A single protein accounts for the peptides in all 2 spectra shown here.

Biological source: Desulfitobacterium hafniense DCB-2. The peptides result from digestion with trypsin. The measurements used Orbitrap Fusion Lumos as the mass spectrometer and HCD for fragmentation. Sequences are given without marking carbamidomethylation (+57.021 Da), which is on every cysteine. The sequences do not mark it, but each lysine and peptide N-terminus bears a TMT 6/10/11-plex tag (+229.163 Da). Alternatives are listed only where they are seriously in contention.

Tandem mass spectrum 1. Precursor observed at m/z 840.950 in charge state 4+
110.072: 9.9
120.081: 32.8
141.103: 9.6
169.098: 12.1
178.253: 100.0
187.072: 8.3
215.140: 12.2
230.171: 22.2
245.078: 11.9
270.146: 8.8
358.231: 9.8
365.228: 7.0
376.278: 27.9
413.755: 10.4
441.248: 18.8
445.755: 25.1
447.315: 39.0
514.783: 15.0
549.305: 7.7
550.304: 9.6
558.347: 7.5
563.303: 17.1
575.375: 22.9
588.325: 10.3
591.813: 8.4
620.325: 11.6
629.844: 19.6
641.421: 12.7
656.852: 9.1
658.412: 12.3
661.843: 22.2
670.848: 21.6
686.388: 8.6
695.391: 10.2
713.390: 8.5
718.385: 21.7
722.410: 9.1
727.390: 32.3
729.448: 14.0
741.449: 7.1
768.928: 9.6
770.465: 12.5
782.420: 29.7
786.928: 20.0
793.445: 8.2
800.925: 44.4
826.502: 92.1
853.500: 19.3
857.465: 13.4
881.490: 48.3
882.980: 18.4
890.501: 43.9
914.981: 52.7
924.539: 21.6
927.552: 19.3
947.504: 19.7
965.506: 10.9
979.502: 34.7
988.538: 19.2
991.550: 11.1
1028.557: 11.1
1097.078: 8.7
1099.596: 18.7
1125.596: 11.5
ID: QGLLEM[Oxidation]AHGGTLFLDELGELTPAM[Oxidation]QAK
Confidence: 99%
Runners-up: none close
Matched peaks: 826.502 -> y6-CH4SO; 914.981 -> b15++; 800.925 -> b13++; 890.501 -> y6; 447.315 -> y2; 979.502 -> b16++; 120.081 -> immonium F; 727.390 -> b12++; 376.278 -> y1; 445.755 -> y6++; 575.375 -> y3; 661.843 -> b11-H2O++; 230.171 -> whole tag; 718.385 -> b12-H2O++; 670.848 -> b11++; 924.539 -> b7-CH4SO; 927.552 -> y7-CH4SO; 853.500 -> b6-CH4SO; 988.538 -> b7; 563.303 -> b8++; 729.448 -> y5-CH4SO; 857.465 -> b14++; 641.421 -> b4; 770.465 -> b5; 658.412 -> y4-CH4SO; 215.140 -> internal-TL; 169.098 -> internal-PA; 245.078 -> internal-DE; 620.325 -> b10++; 1125.596 -> b8; 991.550 -> y7; 413.755 -> y6-CH4SO++; 110.072 -> immonium H; 358.231 -> b1; 141.103 -> internal-PA-CO; 722.410 -> y4; 270.146 -> internal-TPA; 591.813 -> b9++; 187.072 -> internal-GE; 793.445 -> y5; 558.347 -> y3-NH3

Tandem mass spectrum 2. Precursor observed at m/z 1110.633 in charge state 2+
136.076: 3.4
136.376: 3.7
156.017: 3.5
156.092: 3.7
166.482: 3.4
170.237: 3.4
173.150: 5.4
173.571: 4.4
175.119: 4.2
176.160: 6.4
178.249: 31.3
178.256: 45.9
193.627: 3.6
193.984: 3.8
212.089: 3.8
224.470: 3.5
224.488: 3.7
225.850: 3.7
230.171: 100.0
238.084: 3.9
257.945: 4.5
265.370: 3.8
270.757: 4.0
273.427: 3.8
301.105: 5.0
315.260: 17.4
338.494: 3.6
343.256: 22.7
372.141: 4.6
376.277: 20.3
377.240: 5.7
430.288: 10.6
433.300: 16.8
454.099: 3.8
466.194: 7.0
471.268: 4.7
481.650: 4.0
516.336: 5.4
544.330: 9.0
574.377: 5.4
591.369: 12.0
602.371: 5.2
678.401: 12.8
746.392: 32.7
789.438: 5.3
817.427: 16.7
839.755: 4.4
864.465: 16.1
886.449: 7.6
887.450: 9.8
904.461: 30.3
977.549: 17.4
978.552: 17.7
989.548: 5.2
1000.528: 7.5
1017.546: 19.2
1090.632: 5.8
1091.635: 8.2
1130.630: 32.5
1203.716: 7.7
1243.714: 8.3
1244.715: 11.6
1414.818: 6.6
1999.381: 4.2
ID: ISNSDASILILGESGTGK
Confidence: 99%
Runners-up: none close
Matched peaks: 230.171 -> whole tag; 746.392 -> b5; 1130.630 -> b9; 904.461 -> b7; 343.256 -> b1; 376.277 -> y1; 1017.546 -> b8; 978.552 -> y8 isotope; 977.549 -> y8; 315.260 -> a1; 433.300 -> y2; 817.427 -> b6; 864.465 -> y7; 678.401 -> y5; 591.369 -> y4; 1244.715 -> b10 isotope; 430.288 -> b2; 544.330 -> b3; 1243.714 -> b10; 1203.716 -> y10; 886.449 -> b7-H2O; 1000.528 -> b8-NH3; 1090.632 -> y9; 516.336 -> a3; 789.438 -> y6-H2O; 989.548 -> a8

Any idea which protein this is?
Stage 0 sporulation protein A homolog (Dhaf_0198, B8FZI3).

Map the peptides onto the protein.
ISNSDASILILGESGTGK (162-179), QGLLEMAHGGTLFLDELGELTPAMQAK (230-256).

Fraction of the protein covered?
45 of 461 residues covered (10%).